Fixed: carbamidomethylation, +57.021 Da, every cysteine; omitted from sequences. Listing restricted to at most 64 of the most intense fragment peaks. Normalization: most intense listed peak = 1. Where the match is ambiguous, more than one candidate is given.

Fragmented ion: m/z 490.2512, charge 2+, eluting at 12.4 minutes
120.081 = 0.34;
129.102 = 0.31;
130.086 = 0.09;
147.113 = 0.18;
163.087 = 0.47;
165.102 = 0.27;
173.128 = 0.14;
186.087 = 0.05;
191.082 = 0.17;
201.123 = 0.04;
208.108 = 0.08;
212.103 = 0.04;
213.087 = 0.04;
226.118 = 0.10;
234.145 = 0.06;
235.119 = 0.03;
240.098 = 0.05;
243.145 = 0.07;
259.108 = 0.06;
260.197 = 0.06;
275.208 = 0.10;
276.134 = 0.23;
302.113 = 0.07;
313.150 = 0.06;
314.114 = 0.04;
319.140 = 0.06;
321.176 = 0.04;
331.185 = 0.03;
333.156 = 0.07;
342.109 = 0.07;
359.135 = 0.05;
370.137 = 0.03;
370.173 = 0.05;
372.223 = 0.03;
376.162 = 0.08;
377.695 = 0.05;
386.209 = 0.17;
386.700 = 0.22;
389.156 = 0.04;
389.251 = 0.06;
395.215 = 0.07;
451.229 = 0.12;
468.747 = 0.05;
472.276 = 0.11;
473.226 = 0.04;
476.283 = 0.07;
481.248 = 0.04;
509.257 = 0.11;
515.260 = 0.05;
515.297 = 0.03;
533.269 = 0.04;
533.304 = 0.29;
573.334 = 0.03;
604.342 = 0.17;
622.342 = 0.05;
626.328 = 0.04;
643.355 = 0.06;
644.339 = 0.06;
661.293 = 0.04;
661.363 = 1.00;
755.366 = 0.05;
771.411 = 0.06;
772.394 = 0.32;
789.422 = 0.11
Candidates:
1) [Carbamyl]-FQGAGSNKK: near certain
Formula: C41H66N14O14 | Theoretical neutral mass: 978.4883 Da | Precursor error: -0.5 ppm | Intensity explained: 67% | Cleavages seen: 8 of 8 | Protein: Interleukin enhancer-binding factor 3 (ILF3, Q12906) | Protein's organism: Homo sapiens | Neutral mass: 978.488 Da | Order not shown by the fragments: none
Peaks accounted for: y1 +K (147.113); y2 +K (275.208); y3 +N (389.251); y4 +S (476.283); y5 +G (533.304); y6 +A (604.342); y7 +G (661.363); y7^2+ (331.185); y8 +Q (789.422); y8^2+ (395.215); b1 +[Carbamyl]-F (191.082); b2 +Q (319.140); b3 +G (376.162); y1-H2O (129.102); y1-NH3 (130.086); y3-NH3 (372.223); y5-H2O (515.297); y7-H2O (643.355); y7-NH3 (644.339); y8-H2O (771.411); y8-NH3 (772.394); y8-H2O^2+ (386.209); y8-NH3^2+ (386.700); b2-NH3 (302.113); b3-NH3 (359.135); a1 (163.087); precursor-H2O^2+ (481.248); int(QG) (186.087); int(NK) (243.145); F immonium (120.081)

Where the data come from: The sample material stems from Homo sapiens. Sample conditions: clinical group: histologically normal; time: adult; material: monocytes; extract: basic reversed-phase peptide fractionation; method: basic reversed-phase fractionation, LTQ Orbitrap Elite; fraction: 11. Digestion of the proteins employed trypsin. The method of fragmentation was HCD.